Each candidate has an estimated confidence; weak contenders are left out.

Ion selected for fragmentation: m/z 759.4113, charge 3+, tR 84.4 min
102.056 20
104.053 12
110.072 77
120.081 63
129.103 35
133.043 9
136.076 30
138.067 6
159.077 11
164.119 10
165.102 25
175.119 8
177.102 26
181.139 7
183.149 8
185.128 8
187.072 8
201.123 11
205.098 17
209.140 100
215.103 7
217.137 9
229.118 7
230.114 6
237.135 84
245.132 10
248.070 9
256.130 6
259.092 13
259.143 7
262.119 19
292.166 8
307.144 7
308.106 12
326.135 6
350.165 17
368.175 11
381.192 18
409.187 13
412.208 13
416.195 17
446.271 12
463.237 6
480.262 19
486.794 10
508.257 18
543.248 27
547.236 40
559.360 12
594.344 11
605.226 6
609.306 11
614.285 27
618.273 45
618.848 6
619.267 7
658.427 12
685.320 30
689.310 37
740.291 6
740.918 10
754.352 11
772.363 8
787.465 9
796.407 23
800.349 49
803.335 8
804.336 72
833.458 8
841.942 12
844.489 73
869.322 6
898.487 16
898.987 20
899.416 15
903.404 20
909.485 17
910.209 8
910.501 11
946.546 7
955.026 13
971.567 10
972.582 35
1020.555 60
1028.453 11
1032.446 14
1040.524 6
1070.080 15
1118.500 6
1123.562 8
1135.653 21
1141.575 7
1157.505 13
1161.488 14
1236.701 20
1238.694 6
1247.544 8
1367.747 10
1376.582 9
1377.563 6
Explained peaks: y1 +R at 175.119; y4 +GIT at 446.271; y5 +L at 559.360; y6 +V at 658.427; y7 +E at 787.465; y8 +G at 844.489; y9 +K at 972.582; y9^2 at 486.794; y10 +Y at 1135.653; y11 +T at 1236.701; y11^2 at 618.848; y12 +M at 1367.747; y13^2 +L at 740.918; y15^2 +SD at 841.942; y16^2 +L at 898.487; y17^2 +L at 955.026; y18^2 +M at 1020.555; y19^2 +V at 1070.080; b2 +HV at 237.135; b3 +M at 368.175; b5 +LL at 594.344; b7 +SD at 796.407; b8 +L at 909.485; b9 +M at 1040.524; b10 +T at 1141.575; y2-NH3 at 259.143; b3-H2O at 350.165; b10-H2O at 1123.562; a2 at 209.140; int(GE-CO) at 159.077; int(GE) at 187.072; int(LS) at 201.123; int(ML-CO) at 217.137; int(DL) at 229.118; int(ML) at 245.132; int(YK) at 292.166; E immonium at 102.056; M immonium at 104.053; H immonium at 110.072; Y immonium at 136.076; y16^2+i at 898.987
ID: HVMLLSDLMTYKGEVLGITR (confident)
Modifications: none; Calculated monoisotopic mass: 2275.2068 Da; Precursor error: +2.3 ppm; Intensity explained: 47%; Bond coverage: 16 of 19; Stretches of unproven order: S6-D7, G17-T19

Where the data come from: The sample is from Homo sapiens. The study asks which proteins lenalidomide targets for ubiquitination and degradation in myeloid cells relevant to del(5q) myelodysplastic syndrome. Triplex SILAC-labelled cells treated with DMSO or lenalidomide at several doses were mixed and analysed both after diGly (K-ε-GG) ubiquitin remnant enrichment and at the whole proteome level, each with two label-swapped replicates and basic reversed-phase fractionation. Sample conditions: extract: whole proteome; method: triplex SILAC (light/medium/heavy), basic reversed-phase fractionation, Q Exactive; silac mix: light DMSO, medium lenalidomide 1 uM, heavy lenalidomide 10 uM; fraction: 10. Digested with trypsin. Acquired with HCD fragmentation.